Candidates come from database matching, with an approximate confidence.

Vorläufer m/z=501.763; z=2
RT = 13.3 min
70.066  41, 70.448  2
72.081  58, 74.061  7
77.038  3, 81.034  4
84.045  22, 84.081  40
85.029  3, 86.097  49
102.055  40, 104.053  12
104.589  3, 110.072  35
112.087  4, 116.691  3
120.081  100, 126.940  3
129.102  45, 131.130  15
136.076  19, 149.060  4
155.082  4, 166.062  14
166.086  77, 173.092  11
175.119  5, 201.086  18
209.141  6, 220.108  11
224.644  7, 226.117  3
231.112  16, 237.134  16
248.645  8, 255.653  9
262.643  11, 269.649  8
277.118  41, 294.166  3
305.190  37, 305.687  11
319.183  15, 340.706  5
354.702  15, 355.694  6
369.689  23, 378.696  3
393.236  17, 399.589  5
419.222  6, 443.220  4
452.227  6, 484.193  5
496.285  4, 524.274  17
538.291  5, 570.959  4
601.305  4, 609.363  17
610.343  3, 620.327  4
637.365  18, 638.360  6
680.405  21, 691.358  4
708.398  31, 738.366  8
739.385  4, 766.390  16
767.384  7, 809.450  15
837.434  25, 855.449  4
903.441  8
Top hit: VHRMIAEF 99%
Molecular formula: C45H71N13O11S | Calculated mass: 1001.5117 Da | Matched intensity: 63% | Backbone bonds with an ion: 7 of 7 | From protein: Short transient receptor potential channel 4-associated protein (TRPC4AP, Q8TEL6) | Residues the ladder does not order: none
Fragment ions: 72.081 (immonium V) | 84.045 (immonium E-18) | 86.097 (immonium L/I) | 102.055 (immonium E) | 104.053 (immonium M) | 110.072 (immonium H) | 112.087 (immonium R-17) | 120.081 (immonium F) | 166.086 (y1) | 173.092 (internal AE-28) | 201.086 (internal AE) | 209.141 (a2) | 237.134 (b2) | 262.643 (b4^2) | 277.118 (y2-18) | 294.166 (internal HR) | 319.183 (b5^2) | 354.702 (b6^2) | 393.236 (b3) | 419.222 (b7^2) | 443.220 (y7-18^2) | 452.227 (y7^2) | 524.274 (b4) | 538.291 (internal HRMI) | 609.363 (a5) | 620.327 (b5-17) | 637.365 (b5) | 680.405 (a6) | 691.358 (b6-17) | 708.398 (b6) | 766.390 (y6) | 837.434 (b7) | 903.441 (y7)

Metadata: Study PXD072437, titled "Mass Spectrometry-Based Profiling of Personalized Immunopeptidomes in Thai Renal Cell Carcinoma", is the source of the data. Sample organism: Homo sapiens. Recorded for this sample: material: kidney tumour tissue; clinical group: renal cell carcinoma; extract: HLA class I immunopeptides (W6/32 immunoprecipitation); fraction: 3. The peptides under study were measured in the absence of a protease digestion step. Instrument | Q Exactive HF.